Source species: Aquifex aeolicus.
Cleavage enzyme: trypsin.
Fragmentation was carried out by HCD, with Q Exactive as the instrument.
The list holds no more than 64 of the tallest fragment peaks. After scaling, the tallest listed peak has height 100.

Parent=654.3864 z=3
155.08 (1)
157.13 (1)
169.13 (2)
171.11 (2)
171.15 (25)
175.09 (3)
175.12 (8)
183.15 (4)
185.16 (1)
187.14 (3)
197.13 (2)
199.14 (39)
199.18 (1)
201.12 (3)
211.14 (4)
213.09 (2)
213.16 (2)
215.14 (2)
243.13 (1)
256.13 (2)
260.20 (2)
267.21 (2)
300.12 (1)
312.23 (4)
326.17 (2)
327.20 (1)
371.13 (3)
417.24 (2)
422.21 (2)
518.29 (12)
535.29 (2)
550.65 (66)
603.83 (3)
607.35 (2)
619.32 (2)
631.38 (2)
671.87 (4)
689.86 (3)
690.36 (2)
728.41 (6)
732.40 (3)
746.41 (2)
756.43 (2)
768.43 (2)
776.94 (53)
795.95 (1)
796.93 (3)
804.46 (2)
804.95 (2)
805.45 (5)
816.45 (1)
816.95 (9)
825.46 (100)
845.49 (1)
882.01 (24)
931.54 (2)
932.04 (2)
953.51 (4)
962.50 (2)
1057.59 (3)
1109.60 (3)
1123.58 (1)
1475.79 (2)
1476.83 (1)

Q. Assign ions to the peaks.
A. 175.12: y1 +R | 417.24: y3 +IE | 631.38: y5 +TL | 1057.59: y9 | 607.35: y10(2+) +R | 671.87: y11(2+) +E | 728.41: y12(2+) +I | 776.94: y13(2+) +P | 825.46: y14(2+) +P | 550.65: y14(3+) | 882.01: y15(2+) +I | 931.54: y16(2+) +V | 199.14: b2 +VV | 312.23: b3 +I | 768.43: y13-17(2+) | 816.45: y14-18(2+) | 816.95: y14-17(2+) | 171.15: a2 | 183.15: int IP-28 | 185.16: int VI-28 | 187.14: int TL-28 | 197.13: int TL-18 | 201.12: int LS | 211.14: int IP | 213.16: int VI | 215.14: int TL | 243.13: int IE | 932.04: y16(2+) M+1

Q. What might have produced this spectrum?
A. {"VVIPPIERPLSETLIER": 0.98}